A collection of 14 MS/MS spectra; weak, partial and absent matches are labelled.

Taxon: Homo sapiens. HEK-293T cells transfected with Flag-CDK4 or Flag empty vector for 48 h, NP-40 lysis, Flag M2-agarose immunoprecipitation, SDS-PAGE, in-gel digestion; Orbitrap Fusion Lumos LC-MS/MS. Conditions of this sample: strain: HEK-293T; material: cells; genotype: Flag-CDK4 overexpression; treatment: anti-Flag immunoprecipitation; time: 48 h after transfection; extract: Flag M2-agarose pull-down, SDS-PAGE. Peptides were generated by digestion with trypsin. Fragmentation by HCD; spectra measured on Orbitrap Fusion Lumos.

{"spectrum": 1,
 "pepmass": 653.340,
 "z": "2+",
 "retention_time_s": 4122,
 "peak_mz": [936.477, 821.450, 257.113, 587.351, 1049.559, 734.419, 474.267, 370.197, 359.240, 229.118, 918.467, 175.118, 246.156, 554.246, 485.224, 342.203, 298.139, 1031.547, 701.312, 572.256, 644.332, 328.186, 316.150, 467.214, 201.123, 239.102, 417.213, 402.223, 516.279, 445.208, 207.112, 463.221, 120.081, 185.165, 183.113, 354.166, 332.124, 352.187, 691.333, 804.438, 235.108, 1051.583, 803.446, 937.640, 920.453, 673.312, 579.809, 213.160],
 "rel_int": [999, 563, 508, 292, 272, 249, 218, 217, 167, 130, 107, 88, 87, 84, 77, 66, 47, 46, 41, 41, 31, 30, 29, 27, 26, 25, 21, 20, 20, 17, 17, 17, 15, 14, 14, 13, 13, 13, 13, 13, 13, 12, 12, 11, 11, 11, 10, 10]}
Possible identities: {"[Formyl]-EVLDSFLDLAR": "probable"}
Calculated mass: 1304.6612 Da
What each peak is: 175.118 is y1+; 246.156 is y2+; 359.240 is y3+; 474.267 is y4+; 587.351 is y5+; 734.419 is y6+; 821.450 is y7+; 936.477 is y8+; 1049.559 is y9+; 257.113 is b2+; 370.197 is b3+; 485.224 is b4+; 572.256 is b5+; 803.446 is y7-H2O+; 402.223 is y7-H2O++; 918.467 is y8-H2O+; 1031.547 is y9-H2O+; 516.279 is y9-H2O++; 239.102 is b2-H2O+; 352.187 is b3-H2O+; 467.214 is b4-H2O+; 554.246 is b5-H2O+; 701.312 is b6-H2O+; 229.118 is a2+; 342.203 is a3+; 644.332 is prec-H2O++; 185.165 is internal VL-CO; 207.112 is internal SF-CO; 213.160 is internal VL; 235.108 is internal SF; 298.139 is internal LDS-H2O; 316.150 is internal LDS; 328.186 is internal VLD; 463.221 is internal LDSF; 120.081 is F immonium

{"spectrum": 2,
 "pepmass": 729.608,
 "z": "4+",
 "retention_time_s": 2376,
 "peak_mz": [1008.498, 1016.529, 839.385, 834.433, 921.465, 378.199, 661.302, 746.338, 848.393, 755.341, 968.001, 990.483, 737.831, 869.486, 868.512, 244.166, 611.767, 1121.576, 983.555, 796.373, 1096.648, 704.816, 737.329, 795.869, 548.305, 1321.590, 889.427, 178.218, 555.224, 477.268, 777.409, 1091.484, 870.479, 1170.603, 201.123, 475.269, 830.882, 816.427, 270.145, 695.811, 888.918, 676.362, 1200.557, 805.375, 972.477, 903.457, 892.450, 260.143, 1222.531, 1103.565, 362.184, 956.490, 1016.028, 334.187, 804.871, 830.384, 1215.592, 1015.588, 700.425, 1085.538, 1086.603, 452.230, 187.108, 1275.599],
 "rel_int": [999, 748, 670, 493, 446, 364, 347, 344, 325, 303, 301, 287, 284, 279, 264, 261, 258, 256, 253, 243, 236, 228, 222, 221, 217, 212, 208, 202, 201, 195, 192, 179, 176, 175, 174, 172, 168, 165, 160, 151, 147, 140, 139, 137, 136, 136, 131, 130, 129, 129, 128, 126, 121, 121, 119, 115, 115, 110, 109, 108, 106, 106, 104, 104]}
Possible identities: {"FC[Propionamide]KYEHDDIVSTVSVLSSGTQAVSGSK": "likely"}
What each peak is: 378.199 is y4+; 477.268 is y5+; 548.305 is y6+; 676.362 is y7+; 777.409 is y8+; 834.433 is y9+; 921.465 is y10+; 1008.498 is y11+; 1121.576 is y12+; 555.224 is b8++; 1222.531 is b9+; 611.767 is b9++; 1321.590 is b10+; 661.302 is b10++; 704.816 is b11++; 755.341 is b12++; 804.871 is b13++; 848.393 is b14++; 816.427 is y9-H2O+; 903.457 is y10-H2O+; 452.230 is y10-H2O++; 990.483 is y11-H2O+; 1103.565 is y12-H2O+; 695.811 is b11-H2O++; 746.338 is b12-H2O++; 795.869 is b13-H2O++; 839.385 is b14-H2O++; 888.918 is b15-H2O++; 972.477 is prec+++; 187.108 is internal VS; 201.123 is internal TV; 796.373 is b13-H2O++ isotope; 805.375 is b13++ isotope; 889.427 is b15-H2O++ isotope

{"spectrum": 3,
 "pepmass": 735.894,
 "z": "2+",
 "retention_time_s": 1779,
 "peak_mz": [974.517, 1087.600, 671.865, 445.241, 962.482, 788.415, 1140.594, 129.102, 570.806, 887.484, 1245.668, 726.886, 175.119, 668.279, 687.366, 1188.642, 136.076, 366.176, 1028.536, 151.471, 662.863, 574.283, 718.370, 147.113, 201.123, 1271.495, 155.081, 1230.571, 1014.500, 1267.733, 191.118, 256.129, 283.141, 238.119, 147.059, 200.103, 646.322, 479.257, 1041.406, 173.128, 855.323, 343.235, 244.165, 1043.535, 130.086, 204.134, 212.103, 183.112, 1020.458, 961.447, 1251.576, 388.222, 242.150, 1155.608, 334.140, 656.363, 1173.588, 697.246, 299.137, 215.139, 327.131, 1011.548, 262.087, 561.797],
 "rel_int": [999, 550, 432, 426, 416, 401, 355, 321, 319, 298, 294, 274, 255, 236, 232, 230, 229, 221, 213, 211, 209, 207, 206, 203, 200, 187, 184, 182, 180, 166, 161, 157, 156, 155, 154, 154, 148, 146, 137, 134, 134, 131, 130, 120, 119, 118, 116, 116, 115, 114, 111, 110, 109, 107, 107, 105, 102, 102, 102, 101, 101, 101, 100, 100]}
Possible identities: no confident match

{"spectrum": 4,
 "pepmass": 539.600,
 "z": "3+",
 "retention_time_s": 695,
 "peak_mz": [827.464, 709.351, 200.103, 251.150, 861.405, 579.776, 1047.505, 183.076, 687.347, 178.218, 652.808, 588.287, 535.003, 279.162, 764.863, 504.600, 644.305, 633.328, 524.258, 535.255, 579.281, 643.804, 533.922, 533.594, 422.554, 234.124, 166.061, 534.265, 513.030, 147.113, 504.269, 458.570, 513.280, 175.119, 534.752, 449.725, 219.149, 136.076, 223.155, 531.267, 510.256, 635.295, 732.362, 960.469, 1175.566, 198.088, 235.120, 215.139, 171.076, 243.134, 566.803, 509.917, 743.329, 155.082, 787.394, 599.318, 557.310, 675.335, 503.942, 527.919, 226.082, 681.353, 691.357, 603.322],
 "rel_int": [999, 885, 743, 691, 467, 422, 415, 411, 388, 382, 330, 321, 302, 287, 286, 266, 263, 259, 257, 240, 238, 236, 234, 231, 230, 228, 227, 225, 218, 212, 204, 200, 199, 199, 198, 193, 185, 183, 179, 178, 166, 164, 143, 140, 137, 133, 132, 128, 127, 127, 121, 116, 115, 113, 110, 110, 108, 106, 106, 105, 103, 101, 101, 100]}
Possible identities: {"AQLEQSVEENKE[Carbamidomethyl]R": "possible", "AQLEQSVEENK[Carbamidomethyl]ER": "unlikely"}
The site of the modification is ambiguous.
What each peak is, taking the likeliest candidate: 175.119 is y1+; 603.322 is y4+; 732.362 is y5+; 861.405 is y6+; 960.469 is y7+; 1047.505 is y8+; 524.258 is y8++; 1175.566 is y9+; 588.287 is y9++; 652.808 is y10++; 709.351 is y11++; 200.103 is b2+; 579.281 is y9-H2O++; 579.776 is y9-NH3++; 643.804 is y10-H2O++; 764.863 is y12-NH3++; 183.076 is b2-NH3+; 533.594 is prec-H2O+++; 533.922 is prec-NH3+++; 215.139 is internal LE-CO; 243.134 is internal LE; 644.305 is y10-H2O++ isotope

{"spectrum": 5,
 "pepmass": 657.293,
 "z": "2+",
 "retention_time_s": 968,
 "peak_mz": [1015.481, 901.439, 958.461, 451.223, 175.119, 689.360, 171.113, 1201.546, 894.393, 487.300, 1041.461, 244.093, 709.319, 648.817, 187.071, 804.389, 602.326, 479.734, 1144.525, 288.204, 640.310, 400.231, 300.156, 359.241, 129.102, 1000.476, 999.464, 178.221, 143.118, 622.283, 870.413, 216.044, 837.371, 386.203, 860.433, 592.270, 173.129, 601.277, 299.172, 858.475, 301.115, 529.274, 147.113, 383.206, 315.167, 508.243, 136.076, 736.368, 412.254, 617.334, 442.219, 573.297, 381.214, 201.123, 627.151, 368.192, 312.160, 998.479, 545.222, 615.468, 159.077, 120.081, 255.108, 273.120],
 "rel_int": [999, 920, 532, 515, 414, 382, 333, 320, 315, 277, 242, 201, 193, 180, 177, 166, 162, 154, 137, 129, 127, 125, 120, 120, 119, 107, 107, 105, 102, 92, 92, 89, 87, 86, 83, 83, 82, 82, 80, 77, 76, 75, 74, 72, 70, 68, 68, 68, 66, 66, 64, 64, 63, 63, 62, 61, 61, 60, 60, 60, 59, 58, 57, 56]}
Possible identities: {"GSQFGQSC[Propionamide]C[Carbamidomethyl]LR": "likely"}
What each peak is: 175.119 is y1+; 288.204 is y2+; 622.283 is y4+; 709.319 is y5+; 837.371 is y6+; 894.393 is y7+; 1041.461 is y8+; 273.120 is b3+; 255.108 is b3-H2O+; 120.081 is F immonium

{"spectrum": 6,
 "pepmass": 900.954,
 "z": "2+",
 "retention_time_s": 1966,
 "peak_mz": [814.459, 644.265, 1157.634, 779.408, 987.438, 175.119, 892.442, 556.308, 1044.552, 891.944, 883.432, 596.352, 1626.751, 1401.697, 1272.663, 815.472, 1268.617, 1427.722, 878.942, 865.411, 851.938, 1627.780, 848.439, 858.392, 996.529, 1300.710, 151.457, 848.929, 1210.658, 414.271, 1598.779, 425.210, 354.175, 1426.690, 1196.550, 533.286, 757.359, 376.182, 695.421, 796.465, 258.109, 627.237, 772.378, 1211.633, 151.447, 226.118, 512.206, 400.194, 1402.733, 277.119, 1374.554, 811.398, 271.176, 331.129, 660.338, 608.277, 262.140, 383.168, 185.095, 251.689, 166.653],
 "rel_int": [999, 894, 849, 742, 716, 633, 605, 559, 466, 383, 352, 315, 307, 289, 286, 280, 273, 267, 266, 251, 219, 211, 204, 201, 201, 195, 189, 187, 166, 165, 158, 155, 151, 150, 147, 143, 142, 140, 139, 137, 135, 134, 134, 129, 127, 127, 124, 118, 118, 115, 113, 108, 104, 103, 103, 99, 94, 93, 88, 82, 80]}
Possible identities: {"AGDREDITEPAIC[Propionamide]ALR": "likely"}
What each peak is: 175.119 is y1+; 533.286 is y4+; 814.459 is y7+; 1044.552 is y9+; 1157.634 is y10+; 1272.663 is y11+; 1401.697 is y12+; 779.408 is y13++; 400.194 is b4+; 644.265 is b6+; 757.359 is b7+; 858.392 is b8+; 987.438 is b9+; 1268.617 is b12+; 271.176 is y2-NH3+; 383.168 is b4-NH3+; 512.206 is b5-NH3+; 627.237 is b6-NH3+; 891.944 is prec-H2O++; 892.442 is prec-NH3++

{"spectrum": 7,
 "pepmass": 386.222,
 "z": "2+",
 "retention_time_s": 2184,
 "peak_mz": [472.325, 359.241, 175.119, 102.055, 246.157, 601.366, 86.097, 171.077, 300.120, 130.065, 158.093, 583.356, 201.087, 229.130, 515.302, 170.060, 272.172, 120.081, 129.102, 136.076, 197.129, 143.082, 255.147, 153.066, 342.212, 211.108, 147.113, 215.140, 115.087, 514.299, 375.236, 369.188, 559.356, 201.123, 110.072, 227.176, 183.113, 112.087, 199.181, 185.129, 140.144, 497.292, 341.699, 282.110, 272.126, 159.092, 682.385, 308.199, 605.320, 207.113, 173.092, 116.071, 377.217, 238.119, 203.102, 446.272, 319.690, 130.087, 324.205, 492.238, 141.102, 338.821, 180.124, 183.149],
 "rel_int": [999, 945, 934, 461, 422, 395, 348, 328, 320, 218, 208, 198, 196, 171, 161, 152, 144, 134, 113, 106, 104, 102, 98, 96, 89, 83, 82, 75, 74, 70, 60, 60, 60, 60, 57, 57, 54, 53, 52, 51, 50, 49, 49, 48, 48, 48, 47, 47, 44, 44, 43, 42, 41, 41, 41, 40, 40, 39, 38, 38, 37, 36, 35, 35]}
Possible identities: {"[Formyl]-AAEILAR": "possible", "[Formyl]-AAELLAR": "unlikely"}
I/L variants: identical fragment masses.
What each peak is, taking the likeliest candidate: 175.119 is y1+; 246.157 is y2+; 359.241 is y3+; 472.325 is y4+; 601.366 is y5+; 171.077 is b2+; 300.120 is b3+; 158.093 is y1-NH3+; 229.130 is y2-NH3+; 342.212 is y3-NH3+; 583.356 is y5-H2O+; 153.066 is b2-H2O+; 282.110 is b3-H2O+; 143.082 is a2+; 272.126 is a3+; 377.217 is prec-H2O++; 173.092 is internal AE-CO; 185.129 is internal LA; 199.181 is internal IL-CO; 201.087 is internal AE; 227.176 is internal IL; 86.097 is L/I immonium; 102.055 is E immonium; 112.087 is R-NH3 immonium

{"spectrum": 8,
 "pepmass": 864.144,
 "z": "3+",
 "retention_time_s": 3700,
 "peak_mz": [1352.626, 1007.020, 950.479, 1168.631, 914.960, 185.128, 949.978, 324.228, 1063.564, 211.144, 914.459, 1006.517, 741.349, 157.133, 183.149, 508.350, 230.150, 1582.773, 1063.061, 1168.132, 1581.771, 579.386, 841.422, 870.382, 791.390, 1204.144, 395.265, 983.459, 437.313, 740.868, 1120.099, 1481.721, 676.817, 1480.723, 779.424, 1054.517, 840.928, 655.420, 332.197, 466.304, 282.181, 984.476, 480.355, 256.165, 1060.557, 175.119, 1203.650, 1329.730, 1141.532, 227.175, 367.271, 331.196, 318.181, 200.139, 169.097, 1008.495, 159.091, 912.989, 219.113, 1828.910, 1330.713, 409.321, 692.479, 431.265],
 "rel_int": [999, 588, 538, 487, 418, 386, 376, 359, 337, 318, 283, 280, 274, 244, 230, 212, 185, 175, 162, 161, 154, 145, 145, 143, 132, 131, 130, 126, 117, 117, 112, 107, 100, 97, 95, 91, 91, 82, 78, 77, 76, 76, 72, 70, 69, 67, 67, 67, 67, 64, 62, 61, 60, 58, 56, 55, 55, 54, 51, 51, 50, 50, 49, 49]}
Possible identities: {"ALAPLLLAFVTKPNSALESC[Propionamide]SFAR": "likely"}
What each peak is: 175.119 is y1+; 870.382 is y7+; 983.459 is y8+; 1141.532 is y10+; 1352.626 is y12+; 676.817 is y12++; 1480.723 is y13+; 740.868 is y13++; 1581.771 is y14+; 791.390 is y14++; 840.928 is y15++; 914.459 is y16++; 949.978 is y17++; 1006.517 is y18++; 1063.061 is y19++; 1168.132 is y21++; 1203.650 is y22++; 185.128 is b2+; 256.165 is b3+; 466.304 is b5+; 579.386 is b6+; 692.479 is b7+; 157.133 is a2+; 169.097 is internal AP; 183.149 is internal PL-CO; 211.144 is internal PL; 219.113 is internal AF; 227.175 is internal LL; 230.150 is internal TK; 282.181 is internal LAP; 318.181 is internal AFV; 324.228 is internal PLL; 332.197 is internal LAF; 395.265 is internal LAPL; 431.265 is internal LAFV; 437.313 is internal PLLL; 508.350 is internal PLLLA; 655.420 is internal PLLLAF; 841.422 is y15++ isotope; 914.960 is y16++ isotope; 950.479 is y17++ isotope; 1007.020 is y18++ isotope; 1063.564 is y19++ isotope; 1204.144 is y22++ isotope; 1481.721 is y13+ isotope; 1582.773 is y14+ isotope

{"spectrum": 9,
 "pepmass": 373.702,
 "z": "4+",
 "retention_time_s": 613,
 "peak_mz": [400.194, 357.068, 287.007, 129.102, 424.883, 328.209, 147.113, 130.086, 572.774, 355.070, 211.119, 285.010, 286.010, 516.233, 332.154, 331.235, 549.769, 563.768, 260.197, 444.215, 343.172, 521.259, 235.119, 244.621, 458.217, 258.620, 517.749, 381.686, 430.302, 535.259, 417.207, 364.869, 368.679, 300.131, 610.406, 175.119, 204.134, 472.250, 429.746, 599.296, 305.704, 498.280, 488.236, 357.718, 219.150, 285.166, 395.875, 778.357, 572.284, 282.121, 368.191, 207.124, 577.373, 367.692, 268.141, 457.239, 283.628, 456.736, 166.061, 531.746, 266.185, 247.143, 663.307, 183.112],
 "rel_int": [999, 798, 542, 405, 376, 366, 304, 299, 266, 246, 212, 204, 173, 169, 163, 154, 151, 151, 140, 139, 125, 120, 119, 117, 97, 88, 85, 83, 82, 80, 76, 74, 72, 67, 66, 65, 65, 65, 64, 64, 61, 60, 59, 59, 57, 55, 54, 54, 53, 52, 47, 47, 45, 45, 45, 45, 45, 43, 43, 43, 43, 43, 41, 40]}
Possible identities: {"[Carbamidomethyl]-ARDPHSGHFVALK": "unlikely", "ARDPH[Carbamidomethyl]SGHFVALK": "unlikely", "ARD[Carbamidomethyl]PHSGHFVALK": "unlikely"}
The site of the modification is ambiguous.
What each peak is, taking the likeliest candidate: 147.113 is y1+; 260.197 is y2+; 331.235 is y3+; 430.302 is y4+; 577.373 is y5+; 357.718 is y6++; 429.746 is y8++; 498.280 is y9++; 364.869 is y10+++; 285.166 is b2+; 400.194 is b3+; 778.357 is b7+; 458.217 is b8++; 531.746 is b9++; 129.102 is y1-H2O+; 130.086 is y1-NH3+; 268.141 is b2-NH3+; 282.121 is internal HSG; 516.233 is internal PHSGH

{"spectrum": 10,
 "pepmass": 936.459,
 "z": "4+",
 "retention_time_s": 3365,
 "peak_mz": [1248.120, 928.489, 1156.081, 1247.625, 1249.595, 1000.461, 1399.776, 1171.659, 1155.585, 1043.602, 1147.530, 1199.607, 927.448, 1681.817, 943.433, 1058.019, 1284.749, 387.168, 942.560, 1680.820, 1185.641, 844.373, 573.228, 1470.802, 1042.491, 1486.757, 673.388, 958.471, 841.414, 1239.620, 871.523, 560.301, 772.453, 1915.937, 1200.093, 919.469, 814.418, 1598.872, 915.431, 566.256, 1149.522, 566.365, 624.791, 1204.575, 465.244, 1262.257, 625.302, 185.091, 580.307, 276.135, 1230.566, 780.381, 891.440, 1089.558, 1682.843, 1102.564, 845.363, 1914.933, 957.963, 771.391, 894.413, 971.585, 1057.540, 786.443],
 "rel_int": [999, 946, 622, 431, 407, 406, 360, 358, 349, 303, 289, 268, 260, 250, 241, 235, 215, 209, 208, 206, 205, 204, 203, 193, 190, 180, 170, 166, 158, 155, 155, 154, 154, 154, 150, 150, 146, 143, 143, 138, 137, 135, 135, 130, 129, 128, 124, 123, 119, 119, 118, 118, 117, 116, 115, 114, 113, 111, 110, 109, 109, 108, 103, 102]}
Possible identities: {"TPTHEMFVGFTPSPVAQPHPSAGLNVDFESVFGNK at M+1": "possible", "TPTHEMFVGFTPSPVAQPHPSAGLN[Deamidated]VDFESVFGNK": "possible"}
What each peak is, taking the likeliest candidate: 465.244 is y4+; 780.381 is y7+; 927.448 is y8+; 1042.491 is y9+; 1680.820 is y16+; 1914.933 is y18+; 957.963 is y18++; 1155.585 is y22++; 1247.625 is y24++; 566.256 is b5+; 844.373 is b7+; 943.433 is b8+; 1000.461 is b9+; 1147.530 is b10+; 624.791 is b11++; 1230.566 is b11-H2O+; 1681.817 is b16-H2O+; 841.414 is b16-H2O++; 580.307 is internal PSPVAQ; 958.471 is y18++ isotope; 1156.081 is y22++ isotope; 1248.120 is y24++ isotope; 1915.937 is y18+ isotope

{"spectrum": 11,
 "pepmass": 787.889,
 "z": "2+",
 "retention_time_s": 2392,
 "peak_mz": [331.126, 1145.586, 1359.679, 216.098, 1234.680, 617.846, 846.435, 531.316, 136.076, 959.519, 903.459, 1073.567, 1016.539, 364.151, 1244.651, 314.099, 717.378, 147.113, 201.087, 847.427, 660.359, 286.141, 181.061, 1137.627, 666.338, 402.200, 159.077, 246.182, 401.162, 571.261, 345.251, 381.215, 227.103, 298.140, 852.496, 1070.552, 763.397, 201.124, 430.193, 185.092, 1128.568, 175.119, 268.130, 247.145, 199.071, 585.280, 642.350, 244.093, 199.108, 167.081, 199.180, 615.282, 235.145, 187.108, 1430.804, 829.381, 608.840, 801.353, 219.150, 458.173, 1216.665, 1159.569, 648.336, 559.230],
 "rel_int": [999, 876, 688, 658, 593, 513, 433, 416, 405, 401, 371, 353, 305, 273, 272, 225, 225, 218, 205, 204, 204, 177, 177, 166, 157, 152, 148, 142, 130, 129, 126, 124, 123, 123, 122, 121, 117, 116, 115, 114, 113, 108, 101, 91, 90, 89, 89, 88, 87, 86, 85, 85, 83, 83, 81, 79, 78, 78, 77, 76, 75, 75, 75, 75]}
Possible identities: {"SQDVE[Carbamidomethyl]LWEGEVVK": "possible", "SQDVELWE[Carbamidomethyl]GEVVK": "unlikely"}
The site of the modification is ambiguous.
What each peak is, taking the likeliest candidate: 147.113 is y1+; 246.182 is y2+; 345.251 is y3+; 531.316 is y5+; 660.359 is y6+; 846.435 is y7+; 959.519 is y8+; 1145.586 is y9+; 1244.651 is y10+; 1359.679 is y11+; 216.098 is b2+; 331.126 is b3+; 430.193 is b4+; 642.350 is y6-H2O+; 1128.568 is y9-NH3+; 199.071 is b2-NH3+; 314.099 is b3-NH3+; 402.200 is a4+; 244.093 is internal QD; 268.130 is internal VE[Carbamidomethyl]-H2O; 286.141 is internal VE[Carbamidomethyl]; 615.282 is internal E[Carbamidomethyl]LWE

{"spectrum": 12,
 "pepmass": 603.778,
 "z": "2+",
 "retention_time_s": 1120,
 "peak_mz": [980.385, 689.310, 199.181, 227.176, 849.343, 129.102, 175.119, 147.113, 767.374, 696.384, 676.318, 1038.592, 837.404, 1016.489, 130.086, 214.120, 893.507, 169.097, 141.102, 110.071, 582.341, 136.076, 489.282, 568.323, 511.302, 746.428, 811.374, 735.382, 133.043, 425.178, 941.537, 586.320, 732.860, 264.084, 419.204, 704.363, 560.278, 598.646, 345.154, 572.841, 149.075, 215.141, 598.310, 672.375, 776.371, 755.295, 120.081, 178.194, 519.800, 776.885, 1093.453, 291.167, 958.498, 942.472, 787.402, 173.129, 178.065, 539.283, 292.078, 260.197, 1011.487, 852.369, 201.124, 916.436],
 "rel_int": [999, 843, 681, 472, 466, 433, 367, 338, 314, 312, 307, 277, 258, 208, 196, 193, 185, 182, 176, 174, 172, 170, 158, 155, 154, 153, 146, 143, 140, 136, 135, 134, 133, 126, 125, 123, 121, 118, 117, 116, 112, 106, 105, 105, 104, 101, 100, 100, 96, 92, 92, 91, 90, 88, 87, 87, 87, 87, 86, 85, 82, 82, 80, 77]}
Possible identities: unidentified

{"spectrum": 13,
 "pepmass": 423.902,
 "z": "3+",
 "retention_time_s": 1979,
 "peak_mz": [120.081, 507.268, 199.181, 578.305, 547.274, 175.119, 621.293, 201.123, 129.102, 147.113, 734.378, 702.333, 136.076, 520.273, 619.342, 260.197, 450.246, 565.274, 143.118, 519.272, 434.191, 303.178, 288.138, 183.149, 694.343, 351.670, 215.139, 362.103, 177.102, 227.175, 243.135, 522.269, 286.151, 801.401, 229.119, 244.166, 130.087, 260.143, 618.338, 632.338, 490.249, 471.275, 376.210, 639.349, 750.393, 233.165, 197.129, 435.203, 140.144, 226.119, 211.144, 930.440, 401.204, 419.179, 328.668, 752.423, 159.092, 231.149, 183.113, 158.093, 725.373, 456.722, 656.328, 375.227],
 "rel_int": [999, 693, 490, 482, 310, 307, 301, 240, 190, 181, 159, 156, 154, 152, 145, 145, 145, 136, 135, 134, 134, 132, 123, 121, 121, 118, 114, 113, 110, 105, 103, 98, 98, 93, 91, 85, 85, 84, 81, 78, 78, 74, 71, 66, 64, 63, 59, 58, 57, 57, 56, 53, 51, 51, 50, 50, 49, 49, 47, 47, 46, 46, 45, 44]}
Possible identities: {"LILEVHQFS[Formyl]R": "probable"}
Calculated mass: 1268.6877 Da
What each peak is: 175.119 is y1+; 565.274 is y4+; 702.333 is y5+; 351.670 is y5++; 801.401 is y6+; 401.204 is y6++; 930.440 is y7+; 522.269 is y8++; 227.175 is b2+; 158.093 is y1-NH3+; 456.722 is y7-H2O++; 199.181 is a2+; 120.081 is F immonium

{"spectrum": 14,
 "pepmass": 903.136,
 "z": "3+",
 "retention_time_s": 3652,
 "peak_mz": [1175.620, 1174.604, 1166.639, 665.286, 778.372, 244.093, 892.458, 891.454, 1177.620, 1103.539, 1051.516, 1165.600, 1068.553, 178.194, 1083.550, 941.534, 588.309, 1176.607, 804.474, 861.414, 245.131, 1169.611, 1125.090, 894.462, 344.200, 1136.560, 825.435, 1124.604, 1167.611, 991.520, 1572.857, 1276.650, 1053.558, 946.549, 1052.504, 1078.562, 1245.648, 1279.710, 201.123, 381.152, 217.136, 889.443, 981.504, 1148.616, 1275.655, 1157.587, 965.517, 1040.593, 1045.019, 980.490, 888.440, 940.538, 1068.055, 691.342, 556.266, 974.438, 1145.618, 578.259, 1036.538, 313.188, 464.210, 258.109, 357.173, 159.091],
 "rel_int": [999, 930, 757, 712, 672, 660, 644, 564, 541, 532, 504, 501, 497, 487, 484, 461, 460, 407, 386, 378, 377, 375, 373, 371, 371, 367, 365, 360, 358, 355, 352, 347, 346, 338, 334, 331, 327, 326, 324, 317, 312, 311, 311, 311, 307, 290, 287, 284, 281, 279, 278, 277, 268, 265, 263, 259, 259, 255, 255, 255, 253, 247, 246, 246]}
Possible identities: {"IMVLAQGQVVEFDTPSVLLSNDSSR at M+2": "probable"}
Calculated mass: 2704.3742 Da
What each peak is: 464.210 is y4+; 578.259 is y5+; 665.286 is y6+; 778.372 is y7+; 891.454 is y8+; 1174.604 is y11+; 1275.655 is y12+; 245.131 is b2+; 344.200 is b3+; 940.538 is b9+; 1157.587 is y11-NH3+; 217.136 is a2+; 313.188 is internal LAQ; 892.458 is y8+ isotope; 941.534 is b9+ isotope; 1276.650 is y12+ isotope